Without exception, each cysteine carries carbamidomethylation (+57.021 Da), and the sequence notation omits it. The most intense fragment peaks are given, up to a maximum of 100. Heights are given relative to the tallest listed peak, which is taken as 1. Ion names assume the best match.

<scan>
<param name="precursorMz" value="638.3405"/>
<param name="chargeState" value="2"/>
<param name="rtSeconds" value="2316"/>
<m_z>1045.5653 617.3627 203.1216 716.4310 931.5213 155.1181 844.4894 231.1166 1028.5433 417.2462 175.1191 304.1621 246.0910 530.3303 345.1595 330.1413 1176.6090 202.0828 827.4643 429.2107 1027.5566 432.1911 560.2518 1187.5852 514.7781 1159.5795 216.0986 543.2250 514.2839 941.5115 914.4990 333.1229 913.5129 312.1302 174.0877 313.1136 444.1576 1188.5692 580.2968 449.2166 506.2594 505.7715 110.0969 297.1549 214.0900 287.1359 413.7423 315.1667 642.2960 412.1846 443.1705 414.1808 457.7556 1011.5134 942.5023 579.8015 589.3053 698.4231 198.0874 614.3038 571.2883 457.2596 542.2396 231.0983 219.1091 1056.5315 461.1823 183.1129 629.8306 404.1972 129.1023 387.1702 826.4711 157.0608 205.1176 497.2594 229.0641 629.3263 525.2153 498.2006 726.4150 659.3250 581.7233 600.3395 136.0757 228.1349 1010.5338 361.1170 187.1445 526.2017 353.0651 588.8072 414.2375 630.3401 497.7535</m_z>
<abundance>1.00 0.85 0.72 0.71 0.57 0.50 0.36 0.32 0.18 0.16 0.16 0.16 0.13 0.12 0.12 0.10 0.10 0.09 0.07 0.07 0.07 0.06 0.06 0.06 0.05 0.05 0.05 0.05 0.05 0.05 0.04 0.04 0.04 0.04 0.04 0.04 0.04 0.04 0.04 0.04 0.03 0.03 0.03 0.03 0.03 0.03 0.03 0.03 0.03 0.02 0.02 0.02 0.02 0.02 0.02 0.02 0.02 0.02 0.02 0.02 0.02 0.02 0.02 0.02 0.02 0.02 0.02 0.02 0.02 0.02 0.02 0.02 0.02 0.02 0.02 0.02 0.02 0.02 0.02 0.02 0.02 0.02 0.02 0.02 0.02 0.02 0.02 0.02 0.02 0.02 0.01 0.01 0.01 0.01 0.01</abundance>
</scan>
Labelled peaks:
y1: 175.12
y2: 304.16
y3: 417.25
y4: 530.33
y5: 617.36
y6: 716.43
y7: 844.49
y8: 931.52
y9: 1045.57
y10: 1176.61
y10^2+: 588.81
b2: 231.12
b3: 345.16
b4: 432.19
b5: 560.25
b6: 659.33
y2-17: 287.14
y5-17: 600.34
y6-18: 698.42
y7-17: 827.46
y7-18^2+: 413.74
y7-17^2+: 414.24
y8-18: 913.51
y8-17: 914.50
y8-18^2+: 457.26
y8-17^2+: 457.76
y9-18: 1027.56
y9-17: 1028.54
y9-18^2+: 514.28
y9-17^2+: 514.78
y10-17: 1159.58
y10-18^2+: 579.80
y10-17^2+: 580.30
b4-18: 414.18
b5-18: 542.24
b5-17: 543.23
b6-17: 642.30
a2: 203.12
a4: 404.20
p-17^2+: 629.83
NS-28 internal: 174.09
SQ-18 internal: 198.09
NS internal: 202.08
SQ internal: 216.10
QV internal: 228.13
MN internal: 246.09
SQV-18 internal: 297.15
NSQ-18 internal: 312.13
SQV internal: 315.17
NSQ internal: 330.14
MNS internal: 333.12
NSQV internal: 429.21
MNSQ internal: 461.18
Call: VMNSQVSLIER
Estimated confidence: secure
Not ruled out: none close
Modifications: none
Monoisotopic mass: 1274.6653 Da
Error: +0.9 ppm
Protein: Leucine-rich repeat-containing protein 4 (LRRC4, Q9HBW1)
Protein positions: 249-259
Species: Homo sapiens

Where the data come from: This one is from Homo sapiens. Peptides were fragmented with HCD.